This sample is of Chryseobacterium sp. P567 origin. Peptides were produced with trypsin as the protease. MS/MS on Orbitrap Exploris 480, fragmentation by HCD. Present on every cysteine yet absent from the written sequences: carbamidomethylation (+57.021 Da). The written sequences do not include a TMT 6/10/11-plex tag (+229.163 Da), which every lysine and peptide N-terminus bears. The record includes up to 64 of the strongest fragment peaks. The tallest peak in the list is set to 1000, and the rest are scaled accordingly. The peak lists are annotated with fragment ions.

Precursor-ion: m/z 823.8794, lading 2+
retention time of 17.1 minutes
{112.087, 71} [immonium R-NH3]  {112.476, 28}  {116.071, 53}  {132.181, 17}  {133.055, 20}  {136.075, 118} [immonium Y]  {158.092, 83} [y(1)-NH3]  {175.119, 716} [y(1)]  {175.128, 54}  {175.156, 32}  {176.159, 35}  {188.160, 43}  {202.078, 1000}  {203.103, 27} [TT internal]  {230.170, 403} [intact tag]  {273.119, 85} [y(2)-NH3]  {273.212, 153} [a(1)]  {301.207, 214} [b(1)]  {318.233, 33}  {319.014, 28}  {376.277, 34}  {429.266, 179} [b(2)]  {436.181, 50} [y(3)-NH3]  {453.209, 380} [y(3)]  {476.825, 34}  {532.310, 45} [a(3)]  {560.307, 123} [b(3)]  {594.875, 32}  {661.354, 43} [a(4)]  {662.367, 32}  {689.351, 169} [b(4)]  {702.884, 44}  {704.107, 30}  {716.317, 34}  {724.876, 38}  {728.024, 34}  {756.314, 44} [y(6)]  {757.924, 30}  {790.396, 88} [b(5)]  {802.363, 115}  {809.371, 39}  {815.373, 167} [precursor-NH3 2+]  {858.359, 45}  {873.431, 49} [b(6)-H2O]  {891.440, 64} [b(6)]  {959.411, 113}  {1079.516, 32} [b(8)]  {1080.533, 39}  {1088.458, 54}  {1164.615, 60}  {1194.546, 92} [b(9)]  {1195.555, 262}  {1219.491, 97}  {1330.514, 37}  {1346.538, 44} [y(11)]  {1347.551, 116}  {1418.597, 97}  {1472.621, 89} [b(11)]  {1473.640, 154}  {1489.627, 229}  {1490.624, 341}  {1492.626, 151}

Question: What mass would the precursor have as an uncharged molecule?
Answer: 1645.744 Da, i.e. (m/z − 1.00728) × 2.

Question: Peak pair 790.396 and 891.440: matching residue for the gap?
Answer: Delta = 101.044; match: threonine (T) (residue mass 101.048).

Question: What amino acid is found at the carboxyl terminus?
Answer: Arginine, symbol R.

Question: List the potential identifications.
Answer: AQMETTTSDYDR
How sure: firm, 99%

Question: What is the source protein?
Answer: Chaperonin GroEL (groL, A0AAD0YWA6, Chryseobacterium indologenes), residues 351 to 362 (not unique: other genes encoding it, 2).

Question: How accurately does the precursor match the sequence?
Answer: The error is -0.9 ppm relative to the theoretical m/z of 823.8801.

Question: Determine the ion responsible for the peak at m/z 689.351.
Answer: m/z 689.351, ion b(4), the first 4 residues (AQME), charge 1+.